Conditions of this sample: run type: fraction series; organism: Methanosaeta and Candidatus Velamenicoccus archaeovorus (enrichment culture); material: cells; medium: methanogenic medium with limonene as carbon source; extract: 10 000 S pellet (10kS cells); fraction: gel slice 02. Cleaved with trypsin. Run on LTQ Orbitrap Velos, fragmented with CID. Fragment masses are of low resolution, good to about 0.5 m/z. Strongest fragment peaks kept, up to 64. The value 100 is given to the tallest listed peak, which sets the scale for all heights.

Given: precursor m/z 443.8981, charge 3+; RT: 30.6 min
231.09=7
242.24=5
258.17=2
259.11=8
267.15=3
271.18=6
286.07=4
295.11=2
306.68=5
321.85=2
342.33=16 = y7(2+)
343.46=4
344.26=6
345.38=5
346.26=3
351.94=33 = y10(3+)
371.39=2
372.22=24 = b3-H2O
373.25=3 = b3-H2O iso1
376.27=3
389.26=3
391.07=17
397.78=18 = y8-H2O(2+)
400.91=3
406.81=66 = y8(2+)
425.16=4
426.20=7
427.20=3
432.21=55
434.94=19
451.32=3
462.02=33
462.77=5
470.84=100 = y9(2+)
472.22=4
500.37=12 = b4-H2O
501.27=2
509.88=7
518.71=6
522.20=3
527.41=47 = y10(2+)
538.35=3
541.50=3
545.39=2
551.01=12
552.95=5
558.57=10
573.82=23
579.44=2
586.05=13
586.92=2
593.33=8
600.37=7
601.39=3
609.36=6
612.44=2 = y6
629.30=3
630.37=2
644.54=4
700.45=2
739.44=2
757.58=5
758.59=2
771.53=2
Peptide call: EFLQEAAGTHVK, 99%
Modifications: none
Chemical formula: C59H92N16O19
Monoisotopic mass: 1328.6725 Da
Cleavages seen: 5 of 11
Neutral mass: 1328.672 Da